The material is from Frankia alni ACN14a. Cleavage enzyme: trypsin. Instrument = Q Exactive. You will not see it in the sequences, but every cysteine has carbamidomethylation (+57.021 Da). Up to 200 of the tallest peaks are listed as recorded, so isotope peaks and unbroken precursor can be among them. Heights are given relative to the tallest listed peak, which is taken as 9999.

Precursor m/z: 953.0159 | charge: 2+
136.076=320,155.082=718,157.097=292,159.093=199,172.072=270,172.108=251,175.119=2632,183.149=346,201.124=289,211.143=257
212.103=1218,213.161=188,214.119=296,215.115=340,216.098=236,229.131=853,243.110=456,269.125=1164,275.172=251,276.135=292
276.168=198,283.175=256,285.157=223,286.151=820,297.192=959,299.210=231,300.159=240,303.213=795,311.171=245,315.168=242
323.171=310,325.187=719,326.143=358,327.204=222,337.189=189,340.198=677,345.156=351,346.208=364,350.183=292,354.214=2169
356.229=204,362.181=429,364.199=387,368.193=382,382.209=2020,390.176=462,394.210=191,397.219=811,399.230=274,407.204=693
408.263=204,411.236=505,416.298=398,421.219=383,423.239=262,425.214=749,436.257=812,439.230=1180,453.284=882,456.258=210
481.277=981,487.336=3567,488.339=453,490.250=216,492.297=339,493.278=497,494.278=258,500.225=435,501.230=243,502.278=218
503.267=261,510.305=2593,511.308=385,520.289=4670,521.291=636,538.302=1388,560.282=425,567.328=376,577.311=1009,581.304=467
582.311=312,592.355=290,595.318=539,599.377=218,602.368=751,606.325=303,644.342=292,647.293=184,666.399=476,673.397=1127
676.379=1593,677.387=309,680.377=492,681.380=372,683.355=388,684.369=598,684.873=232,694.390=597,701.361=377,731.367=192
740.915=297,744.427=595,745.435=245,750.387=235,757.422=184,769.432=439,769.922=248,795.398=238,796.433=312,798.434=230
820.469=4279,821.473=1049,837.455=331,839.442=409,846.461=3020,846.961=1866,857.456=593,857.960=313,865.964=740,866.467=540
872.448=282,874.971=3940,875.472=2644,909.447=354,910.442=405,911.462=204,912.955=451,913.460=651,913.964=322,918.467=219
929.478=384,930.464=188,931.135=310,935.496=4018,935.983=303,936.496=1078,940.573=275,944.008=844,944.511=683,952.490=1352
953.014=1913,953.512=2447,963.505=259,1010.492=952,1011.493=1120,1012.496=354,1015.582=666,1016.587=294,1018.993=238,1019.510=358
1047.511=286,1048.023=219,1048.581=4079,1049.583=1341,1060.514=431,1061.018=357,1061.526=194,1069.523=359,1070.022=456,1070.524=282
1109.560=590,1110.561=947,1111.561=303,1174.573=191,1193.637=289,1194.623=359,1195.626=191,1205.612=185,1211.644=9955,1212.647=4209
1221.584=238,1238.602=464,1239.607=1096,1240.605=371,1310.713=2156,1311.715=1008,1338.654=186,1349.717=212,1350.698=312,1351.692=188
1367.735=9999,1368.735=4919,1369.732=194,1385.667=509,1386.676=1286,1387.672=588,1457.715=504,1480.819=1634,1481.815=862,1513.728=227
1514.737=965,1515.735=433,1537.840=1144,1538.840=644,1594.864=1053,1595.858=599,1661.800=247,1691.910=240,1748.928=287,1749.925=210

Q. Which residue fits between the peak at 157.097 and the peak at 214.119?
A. A gap of 57.022 fits glycine (G), residue mass 57.021.

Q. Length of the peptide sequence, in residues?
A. Residues: 19.

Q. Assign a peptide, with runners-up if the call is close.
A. GVGPGGLGVYLDFADAIKR
Confidence: secure
Alternative assignments: none found

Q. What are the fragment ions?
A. 136.08 -> Imm-Y | 155.08 -> GP internal | 157.10 -> b_2 | 175.12 -> y_1 | 212.10 -> GPG internal | 214.12 -> b_3 | 269.13 -> GPGG internal | 283.18 -> a_4 | 285.16 -> GGLG internal | 303.21 -> y_2 | 311.17 -> b_4 | 325.19 -> PGGL internal | 327.20 -> GLGV internal | 340.20 -> a_5 | 350.18 -> b_5-H2O | 368.19 -> b_5 | 382.21 -> PGGLG internal | 397.22 -> a_6 | 407.20 -> b_6-H2O | 416.30 -> y_3 | 425.21 -> b_6 | 481.28 -> PGGLGV internal | 487.34 -> y_4 | 488.34 -> y_4 13C | 510.31 -> a_7 | 511.31 -> a_7 13C | 520.29 -> b_7-H2O | 521.29 -> b_7-H2O 13C | 538.30 -> b_7 | 567.33 -> a_8 | 577.31 -> b_8-H2O | 595.32 -> b_8 | 602.37 -> y_5 | 606.33 -> y_10++ | 666.40 -> a_9 | 673.40 -> y_6 | 676.38 -> b_9-H2O | 677.39 -> b_9-H2O 13C | 684.37 -> y_12++ | 684.87 -> y_12++ 13C | 694.39 -> b_9 | 740.92 -> y_13++ | 820.47 -> y_7 | 821.47 -> y_7 13C | 837.46 -> y_16-H2O++ | 839.44 -> b_10-H2O | 846.46 -> y_16++ | 846.96 -> y_16++ 13C | 857.46 -> b_10 | 865.96 -> b_18++ | 866.47 -> b_18++ 13C | 874.97 -> y_17++ | 875.47 -> y_17++ 13C | 918.47 -> y_8-NH3 | 935.50 -> y_8 | 936.50 -> y_8 13C | 944.01 -> prec-H2O++ | 944.51 -> prec-H2O++ 13C | 953.01 -> prec++ | 953.51 -> prec++ 13C | 1048.58 -> y_9 | 1049.58 -> y_9 13C | 1193.64 -> y_10-H2O | 1194.62 -> y_10-NH3 | 1195.63 -> y_10-NH3 13C | 1211.64 -> y_10 | 1212.65 -> y_10 13C | 1310.71 -> y_11 | 1311.72 -> y_11 13C | 1349.72 -> y_12-H2O | 1350.70 -> y_12-NH3 | 1351.69 -> y_12-NH3 13C | 1367.74 -> y_12 | 1368.74 -> y_12 13C | 1369.73 -> y_12 13C2 | 1480.82 -> y_13 | 1481.82 -> y_13 13C | 1537.84 -> y_14 | 1538.84 -> y_14 13C | 1594.86 -> y_15 | 1595.86 -> y_15 13C | 1691.91 -> y_16 | 1748.93 -> y_17 | 1749.93 -> y_17 13C
Likely interfering peptide: GGGAFGAFEVTNDVSAFTR, charge 2, m/z 951.95; its peaks: 172.07 -> b_3 | 243.11 -> b_4 | 276.17 -> y_2 | 390.18 -> b_5 | 423.24 -> y_3 | 581.30 -> y_5 | 680.38 -> y_6 | 795.40 -> y_7 | 909.45 -> y_8 | 1010.49 -> y_9 | 1109.56 -> y_10 | 1238.60 -> y_11 | 1385.67 -> y_12 | 1513.73 -> y_14